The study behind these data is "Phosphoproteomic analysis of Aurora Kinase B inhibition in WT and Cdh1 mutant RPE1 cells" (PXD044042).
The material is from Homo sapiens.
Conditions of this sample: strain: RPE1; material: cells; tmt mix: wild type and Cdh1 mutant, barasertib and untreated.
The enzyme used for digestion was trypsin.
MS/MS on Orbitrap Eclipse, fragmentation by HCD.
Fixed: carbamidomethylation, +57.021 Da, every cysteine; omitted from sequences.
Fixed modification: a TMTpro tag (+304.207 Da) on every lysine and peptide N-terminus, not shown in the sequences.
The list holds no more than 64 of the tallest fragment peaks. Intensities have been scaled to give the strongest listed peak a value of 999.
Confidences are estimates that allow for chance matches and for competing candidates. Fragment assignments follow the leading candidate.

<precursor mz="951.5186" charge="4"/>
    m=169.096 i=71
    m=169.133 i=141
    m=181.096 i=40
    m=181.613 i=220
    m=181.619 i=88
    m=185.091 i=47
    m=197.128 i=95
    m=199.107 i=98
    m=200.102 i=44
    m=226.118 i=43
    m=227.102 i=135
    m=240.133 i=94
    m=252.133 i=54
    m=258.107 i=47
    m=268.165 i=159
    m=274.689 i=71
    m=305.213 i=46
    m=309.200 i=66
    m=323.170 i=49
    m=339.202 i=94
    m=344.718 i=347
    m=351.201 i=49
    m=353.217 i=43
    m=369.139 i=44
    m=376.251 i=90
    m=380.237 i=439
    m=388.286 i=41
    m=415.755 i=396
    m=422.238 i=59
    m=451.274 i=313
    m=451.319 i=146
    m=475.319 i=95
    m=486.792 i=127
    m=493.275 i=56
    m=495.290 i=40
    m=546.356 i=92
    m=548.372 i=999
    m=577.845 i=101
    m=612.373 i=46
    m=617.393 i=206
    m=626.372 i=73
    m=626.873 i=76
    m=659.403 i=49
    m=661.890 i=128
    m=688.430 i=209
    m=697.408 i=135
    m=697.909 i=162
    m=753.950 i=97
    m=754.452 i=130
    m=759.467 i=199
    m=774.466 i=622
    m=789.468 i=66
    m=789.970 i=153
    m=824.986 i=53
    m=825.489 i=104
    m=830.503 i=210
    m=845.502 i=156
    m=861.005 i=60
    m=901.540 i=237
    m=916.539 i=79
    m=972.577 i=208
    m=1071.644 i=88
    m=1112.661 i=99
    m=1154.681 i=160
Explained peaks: y1 at 451.319; y2 at 548.372; y2^2+ at 274.689; y4 at 774.466; y5 at 845.502; y6 at 916.539; y8 at 1112.661; b1 at 376.251; b2 at 475.319; b3 at 546.356; b4 at 617.393; b5 at 688.430; b6 at 759.467; b7 at 830.503; b8 at 901.540; b9 at 972.577; b10 at 1071.644; y3-H2O at 659.403; b11-H3PO4 at 1154.681; int(PA) at 169.096; int(PV-CO) at 169.133; int(PV) at 197.128; int(EP-CO) at 199.107; int(AQ) at 200.102; int(EP) at 227.102; int(PAA) at 240.133; int(QE) at 258.107; int(PVA) at 268.165; int(PVAA) at 339.202; int(PAAI) at 353.217; int(PAAIAA) at 495.290; tag ion at 305.213
Peptide matches:
1) AVAAAAAAAVT[Phospho]PAAIAAATTTLAQEEPVAAPEPK (confidence 0.99)
Modified residues: phosphorylation on T11
Molecular formula: C153[13C]14H279N38[15N]4O55P
Calculated mass: 3802.0415 Da
Share of listed intensity explained: 57%
Bond coverage: 16 of 33
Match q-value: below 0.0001
Protein's organism: Homo sapiens
Measured neutral mass: 3802.045 Da